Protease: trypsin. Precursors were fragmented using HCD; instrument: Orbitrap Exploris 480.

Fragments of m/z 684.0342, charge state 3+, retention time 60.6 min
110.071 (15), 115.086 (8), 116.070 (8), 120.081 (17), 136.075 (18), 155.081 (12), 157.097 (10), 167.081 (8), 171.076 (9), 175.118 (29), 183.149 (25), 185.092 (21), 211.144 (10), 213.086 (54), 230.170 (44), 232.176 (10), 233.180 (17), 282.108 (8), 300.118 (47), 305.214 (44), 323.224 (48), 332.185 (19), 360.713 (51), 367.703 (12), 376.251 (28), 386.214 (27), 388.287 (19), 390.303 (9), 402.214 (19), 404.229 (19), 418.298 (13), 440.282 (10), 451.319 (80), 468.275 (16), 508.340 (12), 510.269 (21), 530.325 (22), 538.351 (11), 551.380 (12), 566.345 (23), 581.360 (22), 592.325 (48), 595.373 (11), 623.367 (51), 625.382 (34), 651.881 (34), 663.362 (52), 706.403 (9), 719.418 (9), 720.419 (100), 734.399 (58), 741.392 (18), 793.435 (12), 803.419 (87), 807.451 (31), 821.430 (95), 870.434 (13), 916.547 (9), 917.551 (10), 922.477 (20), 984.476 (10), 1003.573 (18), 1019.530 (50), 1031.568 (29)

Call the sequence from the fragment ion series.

The precursor has m/z 684.0342 and charge 3+, which gives a neutral mass of 2049.081 Da.

y ladder from the C-terminus, baseline water + proton = 19.018:
y1 451.319: +432.301 = K(+304.21)
y2 566.345: +115.026 = D
y3 623.367: +57.022 = G
y4 720.419: +97.052 = P
y5 807.451: +87.032 = S
y6 922.477: +115.026 = D
y7 1019.530: +97.053 = P
The last y ion falls 1030.56 short of MH+, which corresponds to residues not identified by this step

b-ion series, N-terminus onward, starting at 1.007 (a proton):
b1 376.251: +375.244 = A with the terminal +304.21
b3 592.325: +216.074 = a gap that may be D + T, or E + S (this step gives no order)
b4 663.362: +71.037 = A
b5 734.399: +71.037 = A
b6 821.430: +87.031 = S
b8 1031.568: +210.138 = a gap that may be L/I + P (this step gives no order)

The steps fix (tmtpro)-A{216.074}AAS{210.138}PDSPGDK(tmtpro), where a mass stands for residues that they leave open.

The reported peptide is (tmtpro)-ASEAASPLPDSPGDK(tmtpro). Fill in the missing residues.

216.074 Da is SE, whose residues add up to 216.075.
210.138 Da is PL, whose residues add up to 210.137.
Its calculated mass is 2049.088 Da, and the precursor gives 2049.081.

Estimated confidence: firm, 99%
Assignments: 451.319 y1 | 566.345 y2 | 623.367 y3 | 720.419 y4 | 360.713 y4 2+ | 807.451 y5 | 404.229 y5 2+ | 922.477 y6 | 1019.530 y7 | 510.269 y7 2+ | 376.251 b1 | 592.325 b3 | 663.362 b4 | 734.399 b5 | 821.430 b6 | 1031.568 b8 | 803.419 b6-H2O | 706.403 a5 | 793.435 a6 | 1003.573 a8 | 155.081 int PG | 157.097 int SP-CO | 167.081 int SP-H2O | 183.149 int PL-CO | 185.092 int SP | 211.144 int PL | 213.086 int PD | 282.108 int PDS-H2O | 300.118 int PDS | 305.214 cleaved tag